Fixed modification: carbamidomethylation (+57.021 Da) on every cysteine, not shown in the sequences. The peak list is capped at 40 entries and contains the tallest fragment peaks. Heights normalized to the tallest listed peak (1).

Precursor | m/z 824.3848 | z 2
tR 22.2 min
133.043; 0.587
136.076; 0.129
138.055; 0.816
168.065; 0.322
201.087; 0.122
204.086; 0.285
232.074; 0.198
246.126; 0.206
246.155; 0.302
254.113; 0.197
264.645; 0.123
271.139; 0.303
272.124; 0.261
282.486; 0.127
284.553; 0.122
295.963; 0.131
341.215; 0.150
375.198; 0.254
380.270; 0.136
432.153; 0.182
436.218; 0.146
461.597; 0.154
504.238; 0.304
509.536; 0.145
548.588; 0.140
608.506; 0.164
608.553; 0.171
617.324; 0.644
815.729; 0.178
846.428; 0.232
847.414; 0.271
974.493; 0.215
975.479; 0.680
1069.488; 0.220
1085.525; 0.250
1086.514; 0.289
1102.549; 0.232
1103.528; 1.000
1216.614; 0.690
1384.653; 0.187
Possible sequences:
#1 EAACLQQ(+0.98)TQIEEAR 0.50
#2 EAACLQQTQ(+0.98)IEEAR 0.40
#3 EAACLQ(+0.98)QTQIEEAR 0.10
From protein: Agrin (AGRN, O00468) | Location: 647-660 | Protein's organism: Homo sapiens | Measured neutral mass: 1646.755 Da
Fragment annotation (first sequence): y2 at 246.155, y3 at 375.198, y4 at 504.238, y5 at 617.324, y7 at 846.428, y8 at 975.479, y9 at 1103.528, y10 at 1216.614, b2 at 201.087, b3 at 272.124, b4 at 432.153, y9-H2O at 1085.525, b3-H2O at 254.113, int. AC at 232.074, immonium C(cam) at 133.043

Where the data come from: Sample organism: Homo sapiens. Sample conditions: strain: MDA-MB-231; material: conditioned medium (secretome); method: SILAC, Q Exactive. Digested with trypsin. Fragmentation was carried out by HCD.